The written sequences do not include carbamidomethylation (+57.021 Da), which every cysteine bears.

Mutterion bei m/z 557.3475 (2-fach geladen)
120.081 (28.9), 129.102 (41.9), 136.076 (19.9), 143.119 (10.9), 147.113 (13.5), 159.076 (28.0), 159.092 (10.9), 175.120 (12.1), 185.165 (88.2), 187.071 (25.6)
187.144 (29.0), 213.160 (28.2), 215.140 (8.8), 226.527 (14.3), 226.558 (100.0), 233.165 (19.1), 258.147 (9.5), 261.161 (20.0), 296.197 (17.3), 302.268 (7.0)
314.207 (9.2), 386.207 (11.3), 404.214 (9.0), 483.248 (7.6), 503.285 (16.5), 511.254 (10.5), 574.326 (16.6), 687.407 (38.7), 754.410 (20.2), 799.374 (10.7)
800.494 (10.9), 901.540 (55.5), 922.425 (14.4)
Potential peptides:
1. LVTILAVQEK (prob. 0.99)
Modifications: none; Molecular formula: C51H92N12O15; Precursor error: -0.1 ppm; Matched intensity: 53%; Cleavages seen: 7 of 9; Protein: Enoyl reductase (ER) domain-containing protein (FOMPIDRAFT_1125780, S8E1Z0); Observed mass: 1112.680 Da; Order not fixed by the main ion series: L1-V2, Q8-E9
Explained peaks: y1-H2O = 129.102 | y1 = 147.113 | a2 = 185.165 | int. TI-CO = 187.144 | b2 = 213.160 | int. TI = 215.140 | y2-H2O = 258.147 | b3-H2O = 296.197 | b3 = 314.207 | y3-H2O = 386.207 | y3 = 404.214 | y4 = 503.285 | y5 = 574.326 | y6 = 687.407 | y7 = 800.494 | y8 = 901.540

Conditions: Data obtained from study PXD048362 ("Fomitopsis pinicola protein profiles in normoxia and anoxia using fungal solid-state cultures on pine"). The biological material was derived from Fomitopsis pinicola. The protease here was trypsin. The instrument was Orbitrap Exploris 480.